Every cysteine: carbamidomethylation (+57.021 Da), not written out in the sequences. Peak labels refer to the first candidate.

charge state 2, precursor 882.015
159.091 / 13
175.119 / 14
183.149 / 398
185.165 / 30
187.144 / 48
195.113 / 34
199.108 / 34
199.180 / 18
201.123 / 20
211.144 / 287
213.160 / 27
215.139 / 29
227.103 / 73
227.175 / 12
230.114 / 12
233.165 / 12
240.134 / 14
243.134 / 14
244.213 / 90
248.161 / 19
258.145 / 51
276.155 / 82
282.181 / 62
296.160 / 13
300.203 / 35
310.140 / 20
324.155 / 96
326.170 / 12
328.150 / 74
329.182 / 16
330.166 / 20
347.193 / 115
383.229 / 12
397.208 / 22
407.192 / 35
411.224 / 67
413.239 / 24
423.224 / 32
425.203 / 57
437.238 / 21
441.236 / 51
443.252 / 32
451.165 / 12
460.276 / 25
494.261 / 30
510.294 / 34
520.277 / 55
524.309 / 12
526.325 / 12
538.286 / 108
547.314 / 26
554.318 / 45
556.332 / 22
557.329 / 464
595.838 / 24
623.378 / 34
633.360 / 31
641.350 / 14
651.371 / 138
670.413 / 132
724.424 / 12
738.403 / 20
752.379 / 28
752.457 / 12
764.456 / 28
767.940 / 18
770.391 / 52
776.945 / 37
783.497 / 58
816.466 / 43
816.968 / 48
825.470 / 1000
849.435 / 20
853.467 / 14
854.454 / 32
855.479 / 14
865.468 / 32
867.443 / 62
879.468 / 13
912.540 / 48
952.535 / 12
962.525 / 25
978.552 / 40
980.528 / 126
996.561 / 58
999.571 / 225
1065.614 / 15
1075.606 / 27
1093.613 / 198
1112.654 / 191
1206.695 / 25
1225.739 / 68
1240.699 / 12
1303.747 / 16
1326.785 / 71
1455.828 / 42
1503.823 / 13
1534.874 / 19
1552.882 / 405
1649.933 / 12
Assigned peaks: 183.15 a2 | 187.14 int. TI-CO | 195.11 int. PP | 199.11 int. PE-CO | 199.18 int. II-CO | 201.12 int. IS | 211.14 b2 | 215.14 int. TI | 227.10 int. PE | 227.18 int. II | 243.13 int. EI | 258.15 y2-H2O | 276.16 y2 | 282.18 int. PLA | 310.14 int. PET-H2O | 324.16 int. PPE | 328.15 int. PET | 329.18 y3-H2O | 330.17 y3-NH3 | 347.19 y3 | 411.22 int. PLAE | 425.20 int. PPET | 437.24 b4 | 441.24 int. PETI | 443.25 y4-NH3 | 460.28 y4 | 510.29 a5 | 520.28 b5-H2O | 538.29 b5 | 554.32 int. PETII | 557.33 y5 | 623.38 a6 | 633.36 b6-H2O | 641.35 int. PETIIS | 651.37 b6 | 670.41 y6 | 764.46 b7 | 767.94 y14-H2O++ | 776.95 y14++ | 783.50 y7 | 816.47 y15-H2O++ | 816.97 y15-H2O++ isotope | 825.47 y15++ | 912.54 y8 | 952.54 a9 | 962.53 b9-H2O | 980.53 b9 | 999.57 y9 | 1065.61 a10 | 1075.61 b10-H2O | 1093.61 b10 | 1112.65 y10 | 1206.70 b11 | 1225.74 y11 | 1303.75 b12 | 1326.79 y12 | 1455.83 y13 | 1534.87 y14-H2O | 1552.88 y14 | 1649.93 y15
Top hit: IPPETIISEILPLAEK
Est. probability: 0.99
Calculated monoisotopic mass: 1762.0128 Da | Intensity explained: 85% | Cleavages seen: 14 of 15 | Source protein: HEAT repeat domain containing protein (EHI_124870, C4M981) | Protein positions: 277-292 | Protein's organism: Entamoeba histolytica

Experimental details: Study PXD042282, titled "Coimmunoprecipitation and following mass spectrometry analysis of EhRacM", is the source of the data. The sample was sourced from Entamoeba histolytica HM-1:IMSS. Enzyme used for proteolysis: trypsin. The measurements were made on Orbitrap Fusion Lumos.